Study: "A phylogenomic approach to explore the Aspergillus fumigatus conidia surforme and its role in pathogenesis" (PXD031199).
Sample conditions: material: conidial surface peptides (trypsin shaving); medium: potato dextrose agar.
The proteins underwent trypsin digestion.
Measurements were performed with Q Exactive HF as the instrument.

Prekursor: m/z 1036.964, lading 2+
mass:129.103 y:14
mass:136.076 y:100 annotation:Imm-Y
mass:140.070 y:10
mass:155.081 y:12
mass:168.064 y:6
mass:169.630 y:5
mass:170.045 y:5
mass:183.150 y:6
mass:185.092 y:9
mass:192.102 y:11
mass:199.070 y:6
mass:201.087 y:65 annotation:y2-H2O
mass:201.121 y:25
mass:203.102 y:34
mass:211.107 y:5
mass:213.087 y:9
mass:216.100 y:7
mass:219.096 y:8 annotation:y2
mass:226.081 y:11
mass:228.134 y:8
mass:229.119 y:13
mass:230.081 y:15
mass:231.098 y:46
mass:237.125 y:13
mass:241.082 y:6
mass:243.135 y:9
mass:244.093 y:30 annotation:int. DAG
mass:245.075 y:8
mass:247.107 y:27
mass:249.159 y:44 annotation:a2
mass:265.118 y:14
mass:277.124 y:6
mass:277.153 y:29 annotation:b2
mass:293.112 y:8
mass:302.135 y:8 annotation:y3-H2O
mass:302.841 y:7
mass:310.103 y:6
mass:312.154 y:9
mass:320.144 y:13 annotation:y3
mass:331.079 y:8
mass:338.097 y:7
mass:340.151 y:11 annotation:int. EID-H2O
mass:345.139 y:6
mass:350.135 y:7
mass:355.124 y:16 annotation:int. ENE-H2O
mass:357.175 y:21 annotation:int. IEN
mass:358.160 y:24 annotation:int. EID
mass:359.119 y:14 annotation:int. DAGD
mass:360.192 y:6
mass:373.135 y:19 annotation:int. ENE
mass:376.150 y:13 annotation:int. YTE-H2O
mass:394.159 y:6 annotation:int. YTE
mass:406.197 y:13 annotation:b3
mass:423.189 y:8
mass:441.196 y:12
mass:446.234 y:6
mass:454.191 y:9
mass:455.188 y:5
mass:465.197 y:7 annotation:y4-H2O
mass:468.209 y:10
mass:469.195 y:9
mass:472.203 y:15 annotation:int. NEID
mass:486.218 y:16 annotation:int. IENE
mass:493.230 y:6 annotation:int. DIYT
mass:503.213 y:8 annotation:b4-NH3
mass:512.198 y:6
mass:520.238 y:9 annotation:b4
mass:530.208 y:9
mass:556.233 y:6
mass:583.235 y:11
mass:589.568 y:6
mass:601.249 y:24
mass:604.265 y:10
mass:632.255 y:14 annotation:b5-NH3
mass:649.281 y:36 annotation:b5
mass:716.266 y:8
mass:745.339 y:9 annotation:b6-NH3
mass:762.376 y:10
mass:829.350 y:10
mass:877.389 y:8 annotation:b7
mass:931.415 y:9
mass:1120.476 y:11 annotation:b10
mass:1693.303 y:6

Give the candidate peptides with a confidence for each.
YIENEIDAGDLEDIYTEA (confidence 99%)

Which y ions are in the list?
y2 and y3.